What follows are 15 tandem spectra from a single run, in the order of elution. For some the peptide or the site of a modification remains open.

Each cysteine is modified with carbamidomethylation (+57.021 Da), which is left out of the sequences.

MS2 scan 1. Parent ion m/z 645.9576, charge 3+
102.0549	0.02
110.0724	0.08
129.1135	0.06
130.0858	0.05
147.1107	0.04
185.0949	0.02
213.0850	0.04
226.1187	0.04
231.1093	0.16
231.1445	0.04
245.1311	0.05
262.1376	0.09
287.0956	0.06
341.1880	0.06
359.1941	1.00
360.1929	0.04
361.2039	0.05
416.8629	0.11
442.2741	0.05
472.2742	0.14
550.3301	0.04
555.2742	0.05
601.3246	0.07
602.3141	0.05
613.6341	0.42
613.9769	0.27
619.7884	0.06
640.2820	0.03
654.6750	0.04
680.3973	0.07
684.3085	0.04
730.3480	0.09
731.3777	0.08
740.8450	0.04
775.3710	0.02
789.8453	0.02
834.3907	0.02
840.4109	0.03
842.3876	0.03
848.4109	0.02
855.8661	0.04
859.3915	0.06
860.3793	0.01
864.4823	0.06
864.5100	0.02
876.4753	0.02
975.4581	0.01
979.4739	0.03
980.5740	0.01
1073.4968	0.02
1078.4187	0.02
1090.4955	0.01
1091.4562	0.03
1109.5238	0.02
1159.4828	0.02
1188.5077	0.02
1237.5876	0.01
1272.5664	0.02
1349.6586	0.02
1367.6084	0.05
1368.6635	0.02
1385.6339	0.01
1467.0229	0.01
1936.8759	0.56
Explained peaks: 147.1107 = y1 | 262.1376 = y2 | 359.1941 = y3 | 472.2742 = y4 | 601.3246 = y5 | 730.3480 = y6 | 859.3915 = y7 | 680.3973 = b6 | 130.0858 = y1-NH3 | 341.1880 = y3-H2O | 842.3876 = y7-NH3 | 979.4739 = b9-H3PO4 | 1188.5077 = b10-H2O | 1237.5876 = b11-H3PO4 | 640.2820 = p-NH3(3+) | 102.0549 = imm(E) | 110.0724 = imm(H)
Call: KHTSLLS[+79.9663]DDEEEIPDK
Confidence: 98%

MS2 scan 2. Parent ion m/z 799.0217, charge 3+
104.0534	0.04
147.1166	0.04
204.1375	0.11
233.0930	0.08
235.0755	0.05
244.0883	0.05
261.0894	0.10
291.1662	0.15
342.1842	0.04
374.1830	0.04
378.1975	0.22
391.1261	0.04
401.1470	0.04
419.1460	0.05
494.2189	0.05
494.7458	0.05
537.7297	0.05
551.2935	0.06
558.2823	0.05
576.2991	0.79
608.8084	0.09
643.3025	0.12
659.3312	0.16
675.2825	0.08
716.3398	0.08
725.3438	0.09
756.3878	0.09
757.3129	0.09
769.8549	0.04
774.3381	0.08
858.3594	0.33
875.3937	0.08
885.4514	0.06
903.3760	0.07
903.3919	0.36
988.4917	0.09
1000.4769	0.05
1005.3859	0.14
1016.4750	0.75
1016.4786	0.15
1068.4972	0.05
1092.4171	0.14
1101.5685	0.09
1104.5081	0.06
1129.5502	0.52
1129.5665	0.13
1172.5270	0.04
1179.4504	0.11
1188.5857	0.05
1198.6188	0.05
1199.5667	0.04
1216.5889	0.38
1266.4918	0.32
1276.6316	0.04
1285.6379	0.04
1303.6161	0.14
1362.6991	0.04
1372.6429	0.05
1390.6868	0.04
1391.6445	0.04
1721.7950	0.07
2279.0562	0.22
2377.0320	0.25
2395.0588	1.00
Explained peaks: 204.1375 = y2 | 291.1662 = y3 | 378.1975 = y4 | 576.2991 = y6 | 757.3129 = y7 | 858.3594 = y8 | 1005.3859 = y9 | 1092.4171 = y10 | 1179.4504 = y11 | 1266.4918 = y12 | 261.0894 = b2 | 675.2825 = b5 | 774.3381 = b6 | 903.3919 = b7 | 1016.4750 = b8 | 1129.5502 = b9 | 1216.5889 = b10 | 608.8084 = b10(2+) | 1303.6161 = b11 | 558.2823 = y6-H2O | 659.3312 = y7-H3PO4 | 1199.5667 = b10-NH3 | 643.3025 = b11-H2O(2+) | 1372.6429 = b12-H2O | 1721.7950 = b15-H3PO4 | 233.0930 = a2 | 875.3937 = a7 | 1188.5857 = a10 | 235.0755 = int(SM[+15.9949]) | 104.0534 = imm(M)
Call: MEEERVELLSSSM[+15.9949]TT[+79.9663]PTSSGK
Confidence: 98%

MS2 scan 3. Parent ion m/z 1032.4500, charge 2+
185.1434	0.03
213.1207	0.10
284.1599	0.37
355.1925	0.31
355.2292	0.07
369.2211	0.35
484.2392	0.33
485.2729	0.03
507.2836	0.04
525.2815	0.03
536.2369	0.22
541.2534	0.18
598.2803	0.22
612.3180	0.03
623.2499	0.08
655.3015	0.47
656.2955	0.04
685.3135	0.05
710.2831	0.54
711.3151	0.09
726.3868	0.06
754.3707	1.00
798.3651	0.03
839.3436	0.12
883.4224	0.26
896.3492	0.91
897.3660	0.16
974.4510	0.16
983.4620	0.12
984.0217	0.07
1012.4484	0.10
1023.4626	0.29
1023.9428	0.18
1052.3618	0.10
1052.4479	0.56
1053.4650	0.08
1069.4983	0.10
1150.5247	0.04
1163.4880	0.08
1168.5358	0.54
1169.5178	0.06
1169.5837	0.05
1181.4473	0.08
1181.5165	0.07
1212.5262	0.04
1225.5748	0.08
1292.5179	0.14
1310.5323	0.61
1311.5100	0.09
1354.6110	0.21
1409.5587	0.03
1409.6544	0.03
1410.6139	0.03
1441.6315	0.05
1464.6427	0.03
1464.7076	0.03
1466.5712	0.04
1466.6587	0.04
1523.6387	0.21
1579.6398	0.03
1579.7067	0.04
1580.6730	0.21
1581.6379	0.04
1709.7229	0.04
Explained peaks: 369.2211 = y3 | 623.2499 = y5 | 710.2831 = y6 | 839.3436 = y7 | 896.3492 = y8 | 1052.4479 = y10 | 1310.5323 = y12 | 1523.6387 = y15 | 1580.6730 = y16 | 1709.7229 = y17 | 213.1207 = b2 | 284.1599 = b3 | 355.1925 = b4 | 484.2392 = b5 | 541.2534 = b6 | 598.2803 = b7 | 655.3015 = b8 | 754.3707 = b9 | 883.4224 = b10 | 1012.4484 = b11 | 1069.4983 = b12 | 1168.5358 = b13 | 1225.5748 = b14 | 1354.6110 = b15 | 1441.6315 = b16 | 525.2815 = y5-H3PO4 | 612.3180 = y6-H3PO4 | 798.3651 = y8-H3PO4 | 1163.4880 = y11-H2O | 1212.5262 = y12-H3PO4 | 1292.5179 = y12-H2O | 1150.5247 = b13-H2O | 983.4620 = p-H3PO4(2+) | 1023.4626 = p-H2O(2+) | 1023.9428 = p-NH3(2+)
Call: [+42.0106]-AVAAEGGGVEEGVGESSS[+79.9663]PPR
Confidence: 90%
Alternatives: [+42.0106]-AVAAEGGGVEEGVGESS[+79.9663]SPPR (5%)
Same sequence; the site is what is uncertain.

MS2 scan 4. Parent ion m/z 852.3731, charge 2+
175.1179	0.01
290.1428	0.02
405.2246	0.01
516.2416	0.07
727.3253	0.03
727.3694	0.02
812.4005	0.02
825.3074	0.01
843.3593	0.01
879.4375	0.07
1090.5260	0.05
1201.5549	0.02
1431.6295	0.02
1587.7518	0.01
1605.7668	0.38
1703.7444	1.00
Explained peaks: 175.1179 = y1 | 290.1428 = y2 | 516.2416 = y4 | 825.3074 = y7 | 405.2246 = b3 | 879.4375 = b7 | 727.3253 = y7-H3PO4 | 1201.5549 = y11-H3PO4 | 1090.5260 = b10-H3PO4 | 1431.6295 = b13-H3PO4 | 843.3593 = p-H2O(2+) | 1703.7444 = p
Call: TRFPYVDAAS[+79.9663]PEDR
Confidence: 90%

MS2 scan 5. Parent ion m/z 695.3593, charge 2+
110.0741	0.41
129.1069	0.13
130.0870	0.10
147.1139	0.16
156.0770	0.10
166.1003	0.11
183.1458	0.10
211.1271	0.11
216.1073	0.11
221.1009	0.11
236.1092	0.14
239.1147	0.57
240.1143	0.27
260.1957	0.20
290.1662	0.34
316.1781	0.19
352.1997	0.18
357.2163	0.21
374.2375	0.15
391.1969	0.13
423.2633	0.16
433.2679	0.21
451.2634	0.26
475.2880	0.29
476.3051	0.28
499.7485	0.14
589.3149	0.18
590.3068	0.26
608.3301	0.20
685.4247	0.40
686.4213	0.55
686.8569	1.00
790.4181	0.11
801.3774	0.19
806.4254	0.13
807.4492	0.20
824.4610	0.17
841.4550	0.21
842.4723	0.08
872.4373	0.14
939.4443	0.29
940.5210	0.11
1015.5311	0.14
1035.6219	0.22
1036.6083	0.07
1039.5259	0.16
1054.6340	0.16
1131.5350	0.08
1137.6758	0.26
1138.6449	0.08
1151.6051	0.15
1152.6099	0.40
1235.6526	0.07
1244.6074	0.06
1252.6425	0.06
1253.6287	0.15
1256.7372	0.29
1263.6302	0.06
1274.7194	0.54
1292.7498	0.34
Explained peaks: 147.1139 = y1 | 260.1957 = y2 | 374.2375 = y3 | 475.2880 = y4 | 685.4247 = y6 | 939.4443 = y8 | 1151.6051 = y10 | 1252.6425 = y11 | 239.1147 = b2 | 352.1997 = b3 | 451.2634 = b4 | 130.0870 = y1-NH3 | 357.2163 = y3-NH3 | 1235.6526 = y11-NH3 | 221.1009 = b2-H2O | 499.7485 = b9-H2O(2+) | 686.8569 = p-NH3(2+) | 110.0741 = imm(H)
Call: HTLVSS[+79.9663]PLTNLK
Confidence: 60%
Alternatives: HTLVS[+79.9663]SPLTNLK (40%)
Same sequence; the site is what is uncertain.

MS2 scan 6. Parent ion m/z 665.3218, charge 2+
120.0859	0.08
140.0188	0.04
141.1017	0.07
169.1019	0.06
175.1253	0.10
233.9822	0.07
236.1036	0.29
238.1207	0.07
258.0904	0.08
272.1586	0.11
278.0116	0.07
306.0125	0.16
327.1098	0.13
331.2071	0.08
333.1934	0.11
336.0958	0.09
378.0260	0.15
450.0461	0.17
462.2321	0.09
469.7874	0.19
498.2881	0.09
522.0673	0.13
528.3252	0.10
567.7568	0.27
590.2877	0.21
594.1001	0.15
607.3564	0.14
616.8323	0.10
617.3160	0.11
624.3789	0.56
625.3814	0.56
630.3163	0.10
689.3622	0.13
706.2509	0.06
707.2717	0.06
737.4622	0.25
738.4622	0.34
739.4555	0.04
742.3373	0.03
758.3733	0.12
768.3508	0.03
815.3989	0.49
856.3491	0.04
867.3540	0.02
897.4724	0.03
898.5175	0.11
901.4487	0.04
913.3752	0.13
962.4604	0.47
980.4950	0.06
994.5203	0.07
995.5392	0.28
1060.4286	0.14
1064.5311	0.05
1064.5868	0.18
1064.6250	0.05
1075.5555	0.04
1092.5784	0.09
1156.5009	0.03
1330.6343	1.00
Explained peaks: 331.2071 = y3 | 624.3789 = y6 | 737.4622 = y7 | 336.0958 = b3 | 607.3564 = y6-NH3 | 901.4487 = b9-H3PO4 | 141.1017 = a2
Call: APS[+79.9663]PCLPPVGVR
Confidence: 90%

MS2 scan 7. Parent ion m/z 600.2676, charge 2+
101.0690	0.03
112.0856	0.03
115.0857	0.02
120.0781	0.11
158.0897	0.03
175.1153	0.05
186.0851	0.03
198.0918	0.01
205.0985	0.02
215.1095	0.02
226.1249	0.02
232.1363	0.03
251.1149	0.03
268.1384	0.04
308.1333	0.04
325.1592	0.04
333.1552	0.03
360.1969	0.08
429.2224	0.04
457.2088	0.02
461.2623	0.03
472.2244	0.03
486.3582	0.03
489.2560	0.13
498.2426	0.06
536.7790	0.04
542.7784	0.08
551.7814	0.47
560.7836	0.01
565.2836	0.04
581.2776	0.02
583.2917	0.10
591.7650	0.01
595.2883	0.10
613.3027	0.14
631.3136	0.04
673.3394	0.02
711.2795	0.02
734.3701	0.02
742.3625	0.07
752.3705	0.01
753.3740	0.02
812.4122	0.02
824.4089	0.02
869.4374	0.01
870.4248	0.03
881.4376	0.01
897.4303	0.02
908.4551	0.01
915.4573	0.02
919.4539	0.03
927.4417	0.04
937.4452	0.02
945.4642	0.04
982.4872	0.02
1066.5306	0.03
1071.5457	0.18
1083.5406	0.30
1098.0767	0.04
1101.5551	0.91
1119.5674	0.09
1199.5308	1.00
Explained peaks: 232.1363 = y2 | 360.1969 = y4 | 711.2795 = y7 | 205.0985 = b2 | 333.1552 = b3 | 489.2560 = b4 | 673.3394 = b6 | 158.0897 = y1-NH3 | 429.2224 = y5-H3PO4 | 613.3027 = y7-H3PO4 | 472.2244 = b4-NH3 | 742.3625 = b7-H3PO4 | 870.4248 = b9-H3PO4 | 927.4417 = b10-H3PO4 | 461.2623 = a4 | 1199.5308 = p | 101.0690 = imm(Q) | 112.0856 = imm(R-NH3) | 120.0781 = imm(F)
Call: FGQRPSS[+79.9663]GAGR
Confidence: 98%

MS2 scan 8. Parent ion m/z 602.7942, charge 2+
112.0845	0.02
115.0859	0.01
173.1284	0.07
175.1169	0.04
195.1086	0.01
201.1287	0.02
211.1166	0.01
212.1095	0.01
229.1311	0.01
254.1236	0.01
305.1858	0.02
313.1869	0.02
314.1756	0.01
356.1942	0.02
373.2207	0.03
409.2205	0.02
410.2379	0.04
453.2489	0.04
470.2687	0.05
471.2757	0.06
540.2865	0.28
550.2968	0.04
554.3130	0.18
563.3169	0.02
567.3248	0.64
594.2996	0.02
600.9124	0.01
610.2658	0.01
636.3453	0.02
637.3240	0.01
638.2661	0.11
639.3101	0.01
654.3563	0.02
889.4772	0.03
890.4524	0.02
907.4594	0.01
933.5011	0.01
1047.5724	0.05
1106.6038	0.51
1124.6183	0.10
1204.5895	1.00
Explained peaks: 175.1169 = y1 | 373.2207 = y3 | 470.2687 = y4 | 567.3248 = y5 | 654.3563 = y6 | 638.2661 = b5 | 356.1942 = y3-NH3 | 550.2968 = y5-NH3 | 636.3453 = y6-H2O | 637.3240 = y6-NH3 | 907.4594 = y8-NH3 | 453.2489 = b4-H3PO4 | 540.2865 = b5-H3PO4 | 1204.5895 = p
Call: S[+79.9663]INRSPPPTR
Confidence: 50%
Alternatives: SINRS[+79.9663]PPPTR (45%)
Same sequence; the site is what is uncertain.

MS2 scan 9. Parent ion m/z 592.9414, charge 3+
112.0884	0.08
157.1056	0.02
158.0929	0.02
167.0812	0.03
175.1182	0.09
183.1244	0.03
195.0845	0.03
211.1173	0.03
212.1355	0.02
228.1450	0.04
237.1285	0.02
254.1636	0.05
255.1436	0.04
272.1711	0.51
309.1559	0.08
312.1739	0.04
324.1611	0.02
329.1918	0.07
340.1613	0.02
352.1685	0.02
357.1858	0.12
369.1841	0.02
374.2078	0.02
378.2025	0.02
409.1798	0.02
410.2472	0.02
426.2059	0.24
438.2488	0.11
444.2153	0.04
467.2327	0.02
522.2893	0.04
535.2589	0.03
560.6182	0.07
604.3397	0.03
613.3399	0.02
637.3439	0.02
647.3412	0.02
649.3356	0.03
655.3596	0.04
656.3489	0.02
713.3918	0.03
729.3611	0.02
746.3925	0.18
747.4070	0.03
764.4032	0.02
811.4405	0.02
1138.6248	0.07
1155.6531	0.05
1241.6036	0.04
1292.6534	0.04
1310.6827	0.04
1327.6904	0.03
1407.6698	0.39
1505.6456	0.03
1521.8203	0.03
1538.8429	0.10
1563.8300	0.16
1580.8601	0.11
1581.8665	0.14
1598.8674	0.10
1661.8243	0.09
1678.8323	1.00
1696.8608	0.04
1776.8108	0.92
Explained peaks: 175.1182 = y1 | 272.1711 = y2 | 228.1450 = b2 | 357.1858 = b3 | 467.2327 = b7(2+) | 1241.6036 = b10 | 1505.6456 = b12 | 158.0929 = y1-NH3 | 255.1436 = y2-NH3 | 438.2488 = y4-H3PO4 | 649.3356 = y6-H3PO4 | 746.3925 = y7-H3PO4 | 1155.6531 = y10-H3PO4 | 211.1173 = b2-NH3 | 340.1613 = b3-NH3 | 426.2059 = b4-H3PO4 | 1407.6698 = b12-H3PO4 | 329.1918 = a3 | 1776.8108 = p | 309.1559 = int(PPN)
Call: RAES[+79.9663]PRRPPNPS[+79.9663]PR
Confidence: 99%

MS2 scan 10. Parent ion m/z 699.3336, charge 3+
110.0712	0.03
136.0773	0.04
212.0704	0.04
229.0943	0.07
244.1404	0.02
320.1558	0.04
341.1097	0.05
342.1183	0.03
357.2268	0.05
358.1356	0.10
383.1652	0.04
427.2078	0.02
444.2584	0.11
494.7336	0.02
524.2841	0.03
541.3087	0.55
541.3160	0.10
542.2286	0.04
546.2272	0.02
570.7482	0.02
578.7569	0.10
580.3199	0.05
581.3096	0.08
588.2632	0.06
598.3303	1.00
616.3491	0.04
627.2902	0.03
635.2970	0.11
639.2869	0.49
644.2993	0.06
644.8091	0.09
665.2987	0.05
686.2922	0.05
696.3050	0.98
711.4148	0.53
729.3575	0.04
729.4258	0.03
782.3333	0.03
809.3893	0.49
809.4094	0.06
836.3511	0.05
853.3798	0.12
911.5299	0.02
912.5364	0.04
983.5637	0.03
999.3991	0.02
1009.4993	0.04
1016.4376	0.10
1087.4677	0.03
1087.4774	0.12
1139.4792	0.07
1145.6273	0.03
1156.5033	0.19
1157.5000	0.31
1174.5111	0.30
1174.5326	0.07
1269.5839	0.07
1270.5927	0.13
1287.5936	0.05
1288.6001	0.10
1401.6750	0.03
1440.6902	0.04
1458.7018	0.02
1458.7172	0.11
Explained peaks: 342.1183 = y2 | 542.2286 = y4 | 639.2869 = y5 | 696.3050 = y6 | 809.3893 = y7 | 1009.4993 = y9 | 229.0943 = b2 | 358.1356 = b3 | 782.3333 = b7 | 853.3798 = b8 | 1016.4376 = b9 | 1087.4774 = b10 | 1174.5111 = b11 | 1287.5936 = b12 | 644.2993 = b12(2+) | 729.3575 = b14(2+) | 244.1404 = y2-H3PO4 | 357.2268 = y3-H3PO4 | 444.2584 = y4-H3PO4 | 541.3087 = y5-H3PO4 | 598.3303 = y6-H3PO4 | 711.4148 = y7-H3PO4 | 911.5299 = y9-H3PO4 | 1145.6273 = y11-H3PO4 | 212.0704 = b2-NH3 | 341.1097 = b3-NH3 | 383.1652 = b7-NH3(2+) | 836.3511 = b8-NH3 | 999.3991 = b9-NH3 | 1156.5033 = b11-H2O | 1157.5000 = b11-NH3 | 578.7569 = b11-H2O(2+) | 1269.5839 = b12-H2O | 635.2970 = b12-H2O(2+) | 1440.6902 = b14-NH3 | 110.0712 = imm(H) | 136.0773 = imm(Y)
Call: NNELSSHAYASILGPSLS[+79.9663]R
Confidence: 98%

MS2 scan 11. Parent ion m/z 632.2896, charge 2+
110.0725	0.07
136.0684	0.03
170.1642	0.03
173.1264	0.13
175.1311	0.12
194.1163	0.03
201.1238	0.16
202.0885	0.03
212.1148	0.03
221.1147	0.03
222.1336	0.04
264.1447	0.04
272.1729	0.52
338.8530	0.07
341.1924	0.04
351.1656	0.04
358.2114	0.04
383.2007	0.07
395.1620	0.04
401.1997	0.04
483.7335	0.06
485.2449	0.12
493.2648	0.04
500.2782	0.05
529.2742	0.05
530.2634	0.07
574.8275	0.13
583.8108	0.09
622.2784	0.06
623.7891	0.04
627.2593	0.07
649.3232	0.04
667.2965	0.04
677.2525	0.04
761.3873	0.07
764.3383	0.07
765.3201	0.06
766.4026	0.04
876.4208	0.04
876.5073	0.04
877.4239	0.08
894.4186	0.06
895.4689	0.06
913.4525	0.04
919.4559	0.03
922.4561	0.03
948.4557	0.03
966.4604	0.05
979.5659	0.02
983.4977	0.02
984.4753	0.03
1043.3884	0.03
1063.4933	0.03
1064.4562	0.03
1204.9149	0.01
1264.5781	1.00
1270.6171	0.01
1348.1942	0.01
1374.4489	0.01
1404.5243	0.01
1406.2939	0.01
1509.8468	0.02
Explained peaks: 272.1729 = y2 | 627.2593 = y5 | 201.1238 = b2 | 401.1997 = b4 | 500.2782 = b5 | 341.1924 = y3-H3PO4 | 529.2742 = y5-H3PO4 | 383.2007 = y7-H3PO4(2+) | 894.4186 = b9-H3PO4 | 173.1264 = a2 | 623.7891 = p-NH3(2+) | 110.0725 = imm(H)
Call: SLAEVHSTS[+79.9663]PR
Confidence: 95%

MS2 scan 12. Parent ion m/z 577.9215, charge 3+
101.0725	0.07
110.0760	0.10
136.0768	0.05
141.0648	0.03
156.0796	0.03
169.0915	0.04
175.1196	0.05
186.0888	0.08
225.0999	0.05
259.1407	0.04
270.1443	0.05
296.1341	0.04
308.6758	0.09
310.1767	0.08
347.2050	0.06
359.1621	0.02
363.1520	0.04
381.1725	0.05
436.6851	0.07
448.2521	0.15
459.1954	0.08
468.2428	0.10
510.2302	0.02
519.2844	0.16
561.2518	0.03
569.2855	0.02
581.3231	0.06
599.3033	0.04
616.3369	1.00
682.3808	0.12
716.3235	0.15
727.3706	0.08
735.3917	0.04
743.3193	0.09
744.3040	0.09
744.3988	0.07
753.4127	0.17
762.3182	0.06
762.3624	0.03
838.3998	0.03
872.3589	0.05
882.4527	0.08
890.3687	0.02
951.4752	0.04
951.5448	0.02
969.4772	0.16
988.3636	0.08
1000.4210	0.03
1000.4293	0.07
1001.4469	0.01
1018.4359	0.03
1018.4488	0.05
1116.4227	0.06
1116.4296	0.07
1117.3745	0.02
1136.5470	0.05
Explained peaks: 175.1196 = y1 | 347.2050 = y3 | 448.2521 = y4 | 519.2844 = y5 | 616.3369 = y6 | 308.6758 = y6(2+) | 744.3988 = y7 | 459.1954 = b4 | 988.3636 = b8 | 1116.4227 = b9 | 259.1407 = y2-NH3 | 599.3033 = y6-NH3 | 727.3706 = y7-NH3 | 762.3182 = b7-H3PO4 | 890.3687 = b8-H3PO4 | 1018.4359 = b9-H3PO4 | 225.0999 = int(HS) | 270.1443 = int(PAT) | 296.1341 = int(AHS) | 101.0725 = imm(Q) | 136.0768 = imm(Y)
Call: YAHSSS[+79.9663]FQQPATATR
Confidence: 55%
Alternatives: YAHSS[+79.9663]SFQQPATATR (40%); YAHS[+79.9663]SSFQQPATATR (5%)
Same sequence; the site is what is uncertain.

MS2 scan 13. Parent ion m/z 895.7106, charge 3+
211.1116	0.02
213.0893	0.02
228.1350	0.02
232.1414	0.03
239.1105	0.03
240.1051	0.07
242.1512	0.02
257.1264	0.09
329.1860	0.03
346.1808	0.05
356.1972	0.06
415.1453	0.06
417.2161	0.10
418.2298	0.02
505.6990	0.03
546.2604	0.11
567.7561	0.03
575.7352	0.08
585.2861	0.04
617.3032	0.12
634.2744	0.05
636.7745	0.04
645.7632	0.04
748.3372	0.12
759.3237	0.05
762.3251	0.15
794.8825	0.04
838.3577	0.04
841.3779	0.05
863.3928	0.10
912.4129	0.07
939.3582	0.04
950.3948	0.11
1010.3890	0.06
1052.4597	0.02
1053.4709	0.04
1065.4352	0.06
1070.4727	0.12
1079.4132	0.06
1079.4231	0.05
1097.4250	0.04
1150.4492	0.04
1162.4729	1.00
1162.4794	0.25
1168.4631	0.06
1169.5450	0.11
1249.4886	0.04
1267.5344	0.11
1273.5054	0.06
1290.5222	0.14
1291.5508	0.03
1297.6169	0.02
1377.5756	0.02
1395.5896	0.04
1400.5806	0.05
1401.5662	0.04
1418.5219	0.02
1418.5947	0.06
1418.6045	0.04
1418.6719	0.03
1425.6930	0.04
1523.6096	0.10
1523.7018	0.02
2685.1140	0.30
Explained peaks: 232.1414 = y2 | 346.1808 = y3 | 417.2161 = y4 | 546.2604 = y5 | 617.3032 = y6 | 748.3372 = y7 | 950.3948 = y9 | 1065.4352 = y10 | 1162.4794 = y11 | 1290.5222 = y12 | 645.7632 = y12(2+) | 1418.5947 = y13 | 759.3237 = y14(2+) | 838.3577 = y16(2+) | 242.1512 = b2 | 329.1860 = b3 | 939.3582 = b9 | 1010.3890 = b10 | 1097.4250 = b11 | 1168.4631 = b12 | 1267.5344 = b13 | 1395.5896 = b14 | 1273.5054 = y12-NH3 | 636.7745 = y12-H2O(2+) | 1400.5806 = y13-H2O | 1401.5662 = y13-NH3 | 841.3779 = b9-H3PO4 | 912.4129 = b10-H3PO4 | 1079.4132 = b11-H2O | 1070.4727 = b12-H3PO4 | 1150.4492 = b12-H2O | 1169.5450 = b13-H3PO4 | 1297.6169 = b14-H3PO4 | 1377.5756 = b14-H2O | 1425.6930 = b15-H3PO4 | 2685.1140 = p | 228.1350 = int(VQ) | 257.1264 = int(QQ) | 415.1453 = int(PDSD)
Call: LQSS[+79.9663]GSGNQASAVQQPDSDMAEANGR
Confidence: 50%
Alternatives: LQSSGS[+79.9663]GNQASAVQQPDSDMAEANGR (40%); LQS[+79.9663]SGSGNQASAVQQPDSDMAEANGR (10%)
Same sequence; the site is what is uncertain.

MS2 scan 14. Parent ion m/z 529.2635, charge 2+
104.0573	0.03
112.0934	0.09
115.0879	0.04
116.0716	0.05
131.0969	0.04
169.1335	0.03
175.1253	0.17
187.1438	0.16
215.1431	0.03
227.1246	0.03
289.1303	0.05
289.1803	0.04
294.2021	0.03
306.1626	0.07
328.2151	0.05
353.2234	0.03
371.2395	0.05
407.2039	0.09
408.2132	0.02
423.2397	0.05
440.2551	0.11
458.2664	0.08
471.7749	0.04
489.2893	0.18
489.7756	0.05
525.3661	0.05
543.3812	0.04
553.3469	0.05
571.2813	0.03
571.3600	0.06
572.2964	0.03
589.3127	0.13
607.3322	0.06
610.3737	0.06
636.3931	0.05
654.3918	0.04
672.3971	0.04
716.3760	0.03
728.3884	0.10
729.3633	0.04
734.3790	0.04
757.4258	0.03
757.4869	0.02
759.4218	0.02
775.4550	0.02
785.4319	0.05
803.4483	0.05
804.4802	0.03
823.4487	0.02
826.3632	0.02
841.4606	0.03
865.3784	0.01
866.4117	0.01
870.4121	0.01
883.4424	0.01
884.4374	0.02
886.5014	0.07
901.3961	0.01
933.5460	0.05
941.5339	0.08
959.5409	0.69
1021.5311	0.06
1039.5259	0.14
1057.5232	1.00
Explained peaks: 306.1626 = y2 | 215.1431 = b2 | 371.2395 = b3 | 458.2664 = b4 | 571.3600 = b5 | 289.1303 = y2-NH3 | 589.3127 = y5-H3PO4 | 826.3632 = y6-NH3 | 353.2234 = b3-H2O | 440.2551 = b4-H2O | 553.3469 = b5-H2O | 654.3918 = b6-H3PO4 | 734.3790 = b6-H2O | 785.4319 = b7-H3PO4 | 187.1438 = a2 | 1057.5232 = p
Call: TLRSLT[+79.9663]MR
Confidence: 60%
Alternatives: TLRS[+79.9663]LTMR (40%)
Same sequence; the site is what is uncertain.

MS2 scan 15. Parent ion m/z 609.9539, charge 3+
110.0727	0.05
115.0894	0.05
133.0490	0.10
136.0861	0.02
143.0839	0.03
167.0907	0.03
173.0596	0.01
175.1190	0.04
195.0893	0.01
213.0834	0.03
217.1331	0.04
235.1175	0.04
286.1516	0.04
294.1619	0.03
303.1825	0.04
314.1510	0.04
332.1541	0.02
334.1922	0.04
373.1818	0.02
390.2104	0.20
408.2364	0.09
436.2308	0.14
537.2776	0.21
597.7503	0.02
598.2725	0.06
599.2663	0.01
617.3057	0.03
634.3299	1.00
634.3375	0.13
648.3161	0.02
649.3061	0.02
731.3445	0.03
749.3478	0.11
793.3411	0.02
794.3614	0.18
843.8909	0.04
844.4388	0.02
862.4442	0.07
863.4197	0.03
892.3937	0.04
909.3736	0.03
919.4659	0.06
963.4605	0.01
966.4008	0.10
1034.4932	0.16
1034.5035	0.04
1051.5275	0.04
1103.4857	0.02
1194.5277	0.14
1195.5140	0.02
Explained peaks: 175.1190 = y1 | 303.1825 = y2 | 390.2104 = y3 | 537.2776 = y4 | 634.3299 = y5 | 794.3614 = y6 | 966.4008 = y8 | 143.0839 = b2 | 436.2308 = b5 | 648.3161 = b7 | 749.3478 = b8 | 862.4442 = b9 | 919.4659 = b10 | 1034.4932 = b11 | 1194.5277 = b12 | 286.1516 = y2-NH3 | 373.1818 = y3-NH3 | 617.3057 = y5-NH3 | 731.3445 = b8-H2O | 844.4388 = b9-H2O | 408.2364 = a5 | 195.0893 = int(GH) | 235.1175 = int(HP) | 599.2663 = int(PDTLGD) | 110.0727 = imm(H)
Call: AAVGHPDTLGDCPFSQR
Confidence: 99%

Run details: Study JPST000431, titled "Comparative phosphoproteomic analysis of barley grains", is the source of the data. The study asks how abscisic acid signalling through protein phosphorylation changes during after-ripening, when barley seed dormancy is lost. Phosphoproteomes of embryos from barley grains were compared. Sample details: organism: Hordeum vulgare; material: seed embryo; extract: phosphopeptide enrichment (HAMMOC). Protease for the digest: trypsin. Analysis was carried out on TripleTOF 5600.